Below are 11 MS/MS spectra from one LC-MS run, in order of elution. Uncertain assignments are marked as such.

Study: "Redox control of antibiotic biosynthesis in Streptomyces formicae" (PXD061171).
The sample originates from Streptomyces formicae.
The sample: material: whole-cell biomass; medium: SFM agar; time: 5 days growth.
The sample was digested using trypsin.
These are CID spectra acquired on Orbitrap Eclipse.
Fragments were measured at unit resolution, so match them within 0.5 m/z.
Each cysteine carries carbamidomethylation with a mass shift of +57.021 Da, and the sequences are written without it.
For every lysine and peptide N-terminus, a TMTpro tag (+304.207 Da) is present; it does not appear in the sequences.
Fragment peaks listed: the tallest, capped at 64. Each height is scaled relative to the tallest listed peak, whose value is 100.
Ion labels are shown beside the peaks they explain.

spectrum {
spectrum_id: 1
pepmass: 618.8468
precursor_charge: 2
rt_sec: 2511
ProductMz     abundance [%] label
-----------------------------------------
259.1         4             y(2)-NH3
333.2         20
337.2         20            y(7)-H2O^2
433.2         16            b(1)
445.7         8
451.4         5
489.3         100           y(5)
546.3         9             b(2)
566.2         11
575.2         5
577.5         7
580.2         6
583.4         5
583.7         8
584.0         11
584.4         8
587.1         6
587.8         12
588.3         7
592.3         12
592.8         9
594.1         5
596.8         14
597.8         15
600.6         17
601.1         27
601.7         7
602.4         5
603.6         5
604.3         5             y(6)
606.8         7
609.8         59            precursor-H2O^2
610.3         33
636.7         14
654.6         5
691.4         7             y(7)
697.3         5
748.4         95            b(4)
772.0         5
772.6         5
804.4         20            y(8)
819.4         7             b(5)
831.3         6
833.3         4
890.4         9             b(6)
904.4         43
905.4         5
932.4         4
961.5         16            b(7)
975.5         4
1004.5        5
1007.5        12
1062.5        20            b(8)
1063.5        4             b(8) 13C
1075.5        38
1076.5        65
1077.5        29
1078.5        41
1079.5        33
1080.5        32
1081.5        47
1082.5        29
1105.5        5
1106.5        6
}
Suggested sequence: QLSDAAATR - 0.90
Elemental formula: C45[13C]7H90N14[15N]2O18; Neutral mass: 1235.679 Da

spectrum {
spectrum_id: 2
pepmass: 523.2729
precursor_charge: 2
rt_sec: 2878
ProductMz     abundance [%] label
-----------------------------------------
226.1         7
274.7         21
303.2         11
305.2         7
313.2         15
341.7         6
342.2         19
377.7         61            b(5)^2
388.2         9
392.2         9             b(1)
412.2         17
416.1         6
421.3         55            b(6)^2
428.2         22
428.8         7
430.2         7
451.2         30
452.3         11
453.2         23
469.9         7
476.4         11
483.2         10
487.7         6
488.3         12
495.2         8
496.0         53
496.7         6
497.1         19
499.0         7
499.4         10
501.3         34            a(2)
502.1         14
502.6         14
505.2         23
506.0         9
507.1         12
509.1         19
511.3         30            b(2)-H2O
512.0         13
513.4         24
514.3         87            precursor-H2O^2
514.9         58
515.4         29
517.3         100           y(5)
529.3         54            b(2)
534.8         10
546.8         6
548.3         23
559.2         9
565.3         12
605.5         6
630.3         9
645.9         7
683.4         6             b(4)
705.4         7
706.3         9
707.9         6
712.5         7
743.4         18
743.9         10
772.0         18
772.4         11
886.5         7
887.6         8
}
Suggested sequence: SHPGASW - 0.40; alternatively none of these - 0.60
Neutral mass: 1044.531 Da

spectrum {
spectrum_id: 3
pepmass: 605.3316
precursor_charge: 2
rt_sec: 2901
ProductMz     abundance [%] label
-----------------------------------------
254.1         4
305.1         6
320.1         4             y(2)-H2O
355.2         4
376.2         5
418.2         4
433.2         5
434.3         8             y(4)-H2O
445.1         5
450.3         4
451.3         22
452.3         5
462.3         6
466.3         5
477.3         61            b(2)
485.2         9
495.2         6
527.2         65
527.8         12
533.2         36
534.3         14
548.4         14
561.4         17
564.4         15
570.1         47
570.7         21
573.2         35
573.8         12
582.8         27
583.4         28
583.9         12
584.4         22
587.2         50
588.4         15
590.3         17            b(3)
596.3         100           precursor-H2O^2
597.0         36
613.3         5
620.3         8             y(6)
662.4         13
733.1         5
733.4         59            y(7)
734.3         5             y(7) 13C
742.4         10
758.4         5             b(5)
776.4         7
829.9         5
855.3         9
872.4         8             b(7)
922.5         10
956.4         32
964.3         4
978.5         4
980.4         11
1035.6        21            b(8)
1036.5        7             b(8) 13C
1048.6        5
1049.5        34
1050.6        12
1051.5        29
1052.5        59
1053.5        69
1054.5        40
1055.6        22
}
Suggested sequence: GDLPAGGYR - 0.60; alternatively none of these - 0.40
Neutral mass: 1208.649 Da

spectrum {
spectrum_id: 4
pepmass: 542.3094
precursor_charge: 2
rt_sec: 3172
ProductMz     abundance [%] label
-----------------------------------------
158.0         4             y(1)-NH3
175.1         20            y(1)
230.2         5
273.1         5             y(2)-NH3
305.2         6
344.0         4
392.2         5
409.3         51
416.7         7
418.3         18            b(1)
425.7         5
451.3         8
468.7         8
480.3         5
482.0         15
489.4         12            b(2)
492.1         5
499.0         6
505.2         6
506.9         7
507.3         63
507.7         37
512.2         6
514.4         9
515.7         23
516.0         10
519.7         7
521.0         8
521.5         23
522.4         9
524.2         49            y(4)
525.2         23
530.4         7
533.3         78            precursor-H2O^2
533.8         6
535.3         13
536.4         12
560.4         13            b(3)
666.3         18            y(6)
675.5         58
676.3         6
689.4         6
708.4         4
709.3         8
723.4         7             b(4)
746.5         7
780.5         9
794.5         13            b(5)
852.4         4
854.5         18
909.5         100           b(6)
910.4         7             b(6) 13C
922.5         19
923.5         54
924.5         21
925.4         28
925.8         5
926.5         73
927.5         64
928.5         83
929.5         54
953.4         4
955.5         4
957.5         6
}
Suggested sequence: IAAYADR - 0.80; alternatively none of these - 0.20
Neutral mass: 1082.604 Da

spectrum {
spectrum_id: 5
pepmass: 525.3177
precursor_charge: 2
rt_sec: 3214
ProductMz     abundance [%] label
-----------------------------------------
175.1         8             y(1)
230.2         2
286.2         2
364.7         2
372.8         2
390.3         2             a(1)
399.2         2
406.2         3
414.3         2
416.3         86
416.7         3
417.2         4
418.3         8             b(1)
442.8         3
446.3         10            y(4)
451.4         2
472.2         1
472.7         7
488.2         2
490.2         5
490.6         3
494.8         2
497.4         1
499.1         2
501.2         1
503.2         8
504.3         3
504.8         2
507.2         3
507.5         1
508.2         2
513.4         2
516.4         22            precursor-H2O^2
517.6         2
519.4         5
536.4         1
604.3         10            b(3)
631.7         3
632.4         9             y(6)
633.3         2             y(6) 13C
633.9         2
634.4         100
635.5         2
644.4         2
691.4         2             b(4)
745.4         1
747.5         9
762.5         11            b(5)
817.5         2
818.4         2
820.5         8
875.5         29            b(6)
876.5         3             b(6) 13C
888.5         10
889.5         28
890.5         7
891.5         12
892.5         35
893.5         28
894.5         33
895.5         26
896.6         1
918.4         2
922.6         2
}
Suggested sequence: IGESALR - 0.50; alternatively none of these - 0.50
Neutral mass: 1048.621 Da

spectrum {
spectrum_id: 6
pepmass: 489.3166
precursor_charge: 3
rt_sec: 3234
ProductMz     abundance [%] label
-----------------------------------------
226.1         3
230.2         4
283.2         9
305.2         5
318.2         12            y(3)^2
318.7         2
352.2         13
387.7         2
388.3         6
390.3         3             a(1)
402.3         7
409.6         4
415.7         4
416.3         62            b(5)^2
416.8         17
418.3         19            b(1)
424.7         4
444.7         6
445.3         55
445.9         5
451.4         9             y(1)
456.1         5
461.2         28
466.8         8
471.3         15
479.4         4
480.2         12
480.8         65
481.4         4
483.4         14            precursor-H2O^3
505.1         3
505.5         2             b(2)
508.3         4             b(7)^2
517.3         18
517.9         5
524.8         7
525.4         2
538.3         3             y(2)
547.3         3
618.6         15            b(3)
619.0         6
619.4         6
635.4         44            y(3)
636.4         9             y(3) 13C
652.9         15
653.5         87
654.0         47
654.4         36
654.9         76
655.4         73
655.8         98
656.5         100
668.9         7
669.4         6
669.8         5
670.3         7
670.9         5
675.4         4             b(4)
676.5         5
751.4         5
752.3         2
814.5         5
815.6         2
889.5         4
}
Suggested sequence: LSIGRPSK - 0.95
Elemental formula: C53[13C]14H118N14[15N]4O17; Species: Streptomyces formicae; Neutral mass: 1464.928 Da

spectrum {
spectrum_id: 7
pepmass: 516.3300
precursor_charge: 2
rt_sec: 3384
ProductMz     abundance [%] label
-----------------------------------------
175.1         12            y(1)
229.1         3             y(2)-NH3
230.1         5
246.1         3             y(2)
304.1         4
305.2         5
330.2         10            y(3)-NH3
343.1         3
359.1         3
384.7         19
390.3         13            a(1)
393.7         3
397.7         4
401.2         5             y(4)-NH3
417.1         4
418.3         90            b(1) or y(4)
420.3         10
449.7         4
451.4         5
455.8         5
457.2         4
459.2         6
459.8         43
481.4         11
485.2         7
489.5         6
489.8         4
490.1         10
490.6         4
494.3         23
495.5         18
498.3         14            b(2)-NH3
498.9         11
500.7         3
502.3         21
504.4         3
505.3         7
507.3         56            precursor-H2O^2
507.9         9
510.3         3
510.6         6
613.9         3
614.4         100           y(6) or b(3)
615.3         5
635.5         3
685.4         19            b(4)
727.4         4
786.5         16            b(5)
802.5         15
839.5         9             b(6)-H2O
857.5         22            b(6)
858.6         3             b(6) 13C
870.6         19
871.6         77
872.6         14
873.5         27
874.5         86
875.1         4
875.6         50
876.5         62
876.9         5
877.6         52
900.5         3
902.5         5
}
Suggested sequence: LPVATAR - 0.55; alternatively LLPGTAR - 0.10; alternatively none of these - 0.35
Different peptides fit this precursor.
Neutral mass: 1030.645 Da

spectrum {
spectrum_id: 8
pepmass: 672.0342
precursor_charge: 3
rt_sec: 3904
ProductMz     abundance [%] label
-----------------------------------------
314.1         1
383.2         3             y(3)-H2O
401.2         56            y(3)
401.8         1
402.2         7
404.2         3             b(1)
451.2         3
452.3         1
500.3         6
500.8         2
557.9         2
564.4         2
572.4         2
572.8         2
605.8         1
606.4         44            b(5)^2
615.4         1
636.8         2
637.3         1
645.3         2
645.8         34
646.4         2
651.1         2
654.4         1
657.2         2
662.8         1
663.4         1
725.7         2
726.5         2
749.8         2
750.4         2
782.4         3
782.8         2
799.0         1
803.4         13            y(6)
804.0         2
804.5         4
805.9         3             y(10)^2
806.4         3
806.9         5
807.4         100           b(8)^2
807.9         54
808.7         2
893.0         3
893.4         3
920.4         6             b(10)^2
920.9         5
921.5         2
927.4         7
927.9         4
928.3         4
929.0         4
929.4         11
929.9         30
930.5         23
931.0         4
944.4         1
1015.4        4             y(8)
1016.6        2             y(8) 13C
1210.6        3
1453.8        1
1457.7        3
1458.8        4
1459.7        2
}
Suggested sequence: VYKPDWTDPER - 0.85; alternatively none of these - 0.15
Elemental formula: C80[13C]14H142N18[15N]4O26; Species: Streptomyces formicae; Neutral mass: 2013.081 Da

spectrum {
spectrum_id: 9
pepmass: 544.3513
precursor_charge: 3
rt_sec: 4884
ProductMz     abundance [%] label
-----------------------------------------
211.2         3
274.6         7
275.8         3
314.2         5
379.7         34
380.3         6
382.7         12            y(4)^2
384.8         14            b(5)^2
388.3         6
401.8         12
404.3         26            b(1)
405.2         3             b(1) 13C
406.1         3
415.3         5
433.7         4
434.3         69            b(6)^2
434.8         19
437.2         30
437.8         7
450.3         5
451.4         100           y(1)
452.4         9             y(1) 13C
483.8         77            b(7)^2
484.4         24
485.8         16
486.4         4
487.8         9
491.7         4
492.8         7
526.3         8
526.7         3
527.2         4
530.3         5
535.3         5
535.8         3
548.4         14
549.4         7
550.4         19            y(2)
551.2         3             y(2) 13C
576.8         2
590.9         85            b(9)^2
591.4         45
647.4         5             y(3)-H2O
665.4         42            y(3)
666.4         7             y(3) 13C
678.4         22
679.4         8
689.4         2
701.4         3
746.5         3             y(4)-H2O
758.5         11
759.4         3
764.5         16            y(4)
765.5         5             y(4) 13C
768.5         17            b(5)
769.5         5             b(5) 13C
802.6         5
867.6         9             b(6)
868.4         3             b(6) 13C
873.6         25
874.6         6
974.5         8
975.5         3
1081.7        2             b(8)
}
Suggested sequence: VPPGLVVDVK - 0.90
Elemental formula: C64[13C]14H133N13[15N]4O19; Neutral mass: 1630.032 Da

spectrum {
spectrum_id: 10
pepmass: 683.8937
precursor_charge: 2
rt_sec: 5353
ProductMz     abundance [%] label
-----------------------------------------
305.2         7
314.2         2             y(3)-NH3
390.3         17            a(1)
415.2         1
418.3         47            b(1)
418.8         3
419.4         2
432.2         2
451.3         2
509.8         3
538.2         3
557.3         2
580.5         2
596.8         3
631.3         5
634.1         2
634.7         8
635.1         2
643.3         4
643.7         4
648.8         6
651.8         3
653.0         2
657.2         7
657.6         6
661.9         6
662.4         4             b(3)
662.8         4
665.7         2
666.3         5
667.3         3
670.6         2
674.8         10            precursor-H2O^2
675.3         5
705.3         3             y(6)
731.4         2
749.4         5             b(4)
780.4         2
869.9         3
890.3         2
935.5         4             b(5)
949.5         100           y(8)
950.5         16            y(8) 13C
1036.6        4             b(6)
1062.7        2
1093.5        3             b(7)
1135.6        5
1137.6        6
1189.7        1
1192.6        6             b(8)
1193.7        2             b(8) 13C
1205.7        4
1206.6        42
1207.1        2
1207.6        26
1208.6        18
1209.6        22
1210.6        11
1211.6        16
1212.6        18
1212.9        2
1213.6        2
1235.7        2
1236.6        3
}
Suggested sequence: LPFSWTGVR - 0.90
Elemental formula: C59[13C]7H100N14[15N]2O15; Species: Streptomyces formicae; Neutral mass: 1365.773 Da

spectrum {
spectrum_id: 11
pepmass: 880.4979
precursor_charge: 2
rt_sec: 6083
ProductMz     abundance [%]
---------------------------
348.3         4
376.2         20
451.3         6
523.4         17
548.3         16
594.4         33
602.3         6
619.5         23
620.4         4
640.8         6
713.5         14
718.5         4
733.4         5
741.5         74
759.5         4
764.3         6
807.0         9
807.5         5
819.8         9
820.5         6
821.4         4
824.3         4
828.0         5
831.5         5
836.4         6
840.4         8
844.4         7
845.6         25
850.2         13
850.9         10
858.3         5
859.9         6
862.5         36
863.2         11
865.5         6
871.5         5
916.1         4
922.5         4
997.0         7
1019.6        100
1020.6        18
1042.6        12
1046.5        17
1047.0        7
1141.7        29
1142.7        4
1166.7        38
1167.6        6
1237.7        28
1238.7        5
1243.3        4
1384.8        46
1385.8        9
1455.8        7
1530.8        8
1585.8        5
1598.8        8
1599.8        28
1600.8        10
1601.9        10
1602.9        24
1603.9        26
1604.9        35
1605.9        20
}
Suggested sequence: unassigned
Neutral mass: 1758.981 Da